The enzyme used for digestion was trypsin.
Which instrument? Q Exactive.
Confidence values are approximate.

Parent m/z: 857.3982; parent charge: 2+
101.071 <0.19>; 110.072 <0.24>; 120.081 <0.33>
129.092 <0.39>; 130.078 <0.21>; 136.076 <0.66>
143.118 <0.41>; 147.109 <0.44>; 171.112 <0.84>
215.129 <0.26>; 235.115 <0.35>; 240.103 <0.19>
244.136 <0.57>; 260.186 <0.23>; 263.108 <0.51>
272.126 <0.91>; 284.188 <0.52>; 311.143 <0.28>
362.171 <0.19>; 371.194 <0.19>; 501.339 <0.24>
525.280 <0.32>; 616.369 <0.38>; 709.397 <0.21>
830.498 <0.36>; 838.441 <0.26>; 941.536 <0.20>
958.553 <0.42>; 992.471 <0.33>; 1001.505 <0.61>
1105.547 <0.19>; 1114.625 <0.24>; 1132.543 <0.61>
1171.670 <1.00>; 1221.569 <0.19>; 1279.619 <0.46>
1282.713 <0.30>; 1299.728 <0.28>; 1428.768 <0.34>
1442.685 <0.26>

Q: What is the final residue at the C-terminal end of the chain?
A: K = lysine.

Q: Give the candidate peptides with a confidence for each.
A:
* DGVYFMYEALHGSPK | 99%

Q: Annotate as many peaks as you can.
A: 110.072 immonium H, 120.081 immonium F, 136.076 immonium Y, 272.126 b3, 371.194 y4-NH3, 525.280 y5, 709.397 y7, 838.441 y8, 1001.505 y9, 1132.543 y10, 1279.619 y11, 1442.685 y12
Looks chimeric with: AVIEQGGVQTIDQLIK/2 at m/z 856.48, with 171.112 b2, 501.339 y4, 616.369 y5, 830.498 y7, 958.553 y8, 1171.670 y11, 1299.728 y12, 1428.768 y13